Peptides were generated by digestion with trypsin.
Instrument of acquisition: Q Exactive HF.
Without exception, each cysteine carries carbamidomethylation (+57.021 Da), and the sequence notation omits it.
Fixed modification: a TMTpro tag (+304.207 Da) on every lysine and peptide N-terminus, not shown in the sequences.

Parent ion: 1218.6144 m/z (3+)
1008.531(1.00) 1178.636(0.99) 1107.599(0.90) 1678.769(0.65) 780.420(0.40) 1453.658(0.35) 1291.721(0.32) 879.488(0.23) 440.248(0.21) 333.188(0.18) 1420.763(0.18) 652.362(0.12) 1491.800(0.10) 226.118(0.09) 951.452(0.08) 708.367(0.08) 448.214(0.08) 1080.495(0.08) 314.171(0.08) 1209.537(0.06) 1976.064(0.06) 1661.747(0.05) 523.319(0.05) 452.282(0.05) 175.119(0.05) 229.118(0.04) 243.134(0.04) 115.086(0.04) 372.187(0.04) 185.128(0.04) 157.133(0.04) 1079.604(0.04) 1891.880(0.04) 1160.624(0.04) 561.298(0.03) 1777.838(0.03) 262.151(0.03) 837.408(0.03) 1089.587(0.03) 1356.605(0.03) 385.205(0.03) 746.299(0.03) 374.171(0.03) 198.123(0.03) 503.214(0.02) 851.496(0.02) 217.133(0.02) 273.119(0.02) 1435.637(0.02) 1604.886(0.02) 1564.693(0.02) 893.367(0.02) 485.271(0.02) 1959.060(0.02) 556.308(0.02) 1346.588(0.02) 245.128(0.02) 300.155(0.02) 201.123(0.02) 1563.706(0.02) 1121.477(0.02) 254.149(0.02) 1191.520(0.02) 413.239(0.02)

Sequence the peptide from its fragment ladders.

From precursor m/z 1218.6144 and charge 3+, the neutral mass comes to 3652.821 Da.

y ladder, starting at 19.018 for water plus a proton, read from the C-terminus:
y1 175.119: +156.101 = R
y2 262.151: +87.032 = S
y3 333.188: +71.037 = A
y4 448.214: +115.026 = D
y5 561.298: +113.084 = L/I
y6 708.367: +147.069 = F
y7 837.408: +129.041 = E
y8 951.452: +114.044 = N
y9 1080.495: +129.043 = E
y10 1209.537: +129.042 = E
y11 1356.605: +147.068 = F
y12 1453.658: +97.053 = P
y14 1678.769: +225.111 = a gap that fits P + Q (order open)
y15 1777.838: +99.069 = V
y16 1891.880: +114.042 = N
MH+ - last y ion: 1761.95 = a gap, not read here

With a proton (1.007) as the starting point, the b ladder from the N-terminus reads:
b1 452.282: +451.275 = F with the terminal +304.21
b2 523.319: +71.037 = A
b3 652.362: +129.043 = E
b4 780.420: +128.058 = Q
b5 879.488: +99.068 = V
b6 1008.531: +129.043 = E
b7 1107.599: +99.068 = V
b8 1178.636: +71.037 = A
b9 1291.721: +113.085 = L/I
b10 1420.763: +129.042 = E
b11 1491.800: +71.037 = A
b12 1604.886: +113.086 = L/I
b? 1976.064: +371.178 = a gap, not read here

Joining the ladders at b 1604.886 and y 1891.880: 158.07 = a gap that fits A + S, or G + T (order open)

From these steps alone: FAEQVEVALEAL[gap 158.07]NV[gap 225.111]PFEENEFLDASR. Any L could be I.

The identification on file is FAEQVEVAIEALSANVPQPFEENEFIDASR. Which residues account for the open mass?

- SA: calculated 158.069, observed 158.07
- PQ: calculated 225.111, observed 225.111
The whole peptide comes to 3652.822 Da, against 3652.821 measured.

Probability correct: 99%
Marked peaks: int(AI-CO) at 157.133; y1 at 175.119; int(AI) at 185.128; int(PQ-CO) at 198.123; int(LS) at 201.123; int(PF-CO) at 217.133; int(PQ) at 226.118; int(VE) at 229.118; int(IE) at 243.134; int(PF) at 245.128; y2 at 262.151; int(SAN) at 273.119; int(EVA) at 300.155; int(AIE) at 314.171; y3 at 333.188; int(SANV) at 372.187; int(PFE) at 374.171; int(AIEA) at 385.205; int(EVAI) at 413.239; y4 at 448.214; b1 at 452.282; int(PFEE) at 503.214; b2 at 523.319; y5 at 561.298; b3 at 652.362; y6 at 708.367; int(PFEENE) at 746.299; b4 at 780.420; y7 at 837.408; a5 at 851.496; b5 at 879.488; y8 at 951.452; b6 at 1008.531; a7 at 1079.604; y9 at 1080.495; b7-H2O at 1089.587; b7 at 1107.599; b8-H2O at 1160.624; b8 at 1178.636; y10-H2O at 1191.520; y10 at 1209.537; b9 at 1291.721; y11 at 1356.605; b10 at 1420.763; y12-H2O at 1435.637; y12 at 1453.658; b11 at 1491.800; y13-H2O at 1563.706; y13-NH3 at 1564.693; b12 at 1604.886; y14-NH3 at 1661.747; y14 at 1678.769; y15 at 1777.838; y16 at 1891.880; b16 at 1976.064